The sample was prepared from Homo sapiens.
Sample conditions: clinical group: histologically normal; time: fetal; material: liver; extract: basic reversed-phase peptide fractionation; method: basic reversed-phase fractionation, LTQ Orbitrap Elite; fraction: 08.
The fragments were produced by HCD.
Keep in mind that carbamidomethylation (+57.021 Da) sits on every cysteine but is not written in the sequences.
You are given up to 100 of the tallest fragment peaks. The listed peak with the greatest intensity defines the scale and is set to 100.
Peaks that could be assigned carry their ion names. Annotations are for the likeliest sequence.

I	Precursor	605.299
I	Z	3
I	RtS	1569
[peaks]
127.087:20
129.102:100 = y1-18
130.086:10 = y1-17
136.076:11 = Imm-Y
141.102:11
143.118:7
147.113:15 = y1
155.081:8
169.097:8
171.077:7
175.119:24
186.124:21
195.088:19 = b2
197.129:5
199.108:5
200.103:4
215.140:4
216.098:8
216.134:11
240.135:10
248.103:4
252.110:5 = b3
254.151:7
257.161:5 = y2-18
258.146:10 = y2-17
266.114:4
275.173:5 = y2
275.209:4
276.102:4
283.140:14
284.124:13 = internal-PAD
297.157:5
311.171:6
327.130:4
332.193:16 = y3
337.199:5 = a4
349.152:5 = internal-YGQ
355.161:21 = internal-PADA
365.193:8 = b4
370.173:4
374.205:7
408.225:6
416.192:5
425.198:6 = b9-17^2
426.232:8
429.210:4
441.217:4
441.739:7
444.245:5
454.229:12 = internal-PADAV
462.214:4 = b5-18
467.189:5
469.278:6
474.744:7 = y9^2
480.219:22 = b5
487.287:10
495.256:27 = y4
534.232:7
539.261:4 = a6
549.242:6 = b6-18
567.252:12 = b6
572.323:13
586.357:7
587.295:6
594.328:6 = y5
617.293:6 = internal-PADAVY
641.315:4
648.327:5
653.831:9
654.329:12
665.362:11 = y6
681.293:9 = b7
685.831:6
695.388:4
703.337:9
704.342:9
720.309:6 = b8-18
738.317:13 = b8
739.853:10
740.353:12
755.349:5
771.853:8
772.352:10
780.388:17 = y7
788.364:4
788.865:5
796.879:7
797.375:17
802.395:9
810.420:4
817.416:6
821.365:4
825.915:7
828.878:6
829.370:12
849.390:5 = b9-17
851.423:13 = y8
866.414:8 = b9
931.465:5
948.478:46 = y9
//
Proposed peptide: HGGLDSNGKPADAVYGQK
Confidence: 0.99
Modifications: none
Formula: C77H120N24O27
Theoretical neutral mass: 1812.8755 Da
Share of listed intensity explained: 49%
Protein: Ras GTPase-activating protein-binding protein 1 (G3BP1, Q13283)
Residues the ladder does not order: H1-G2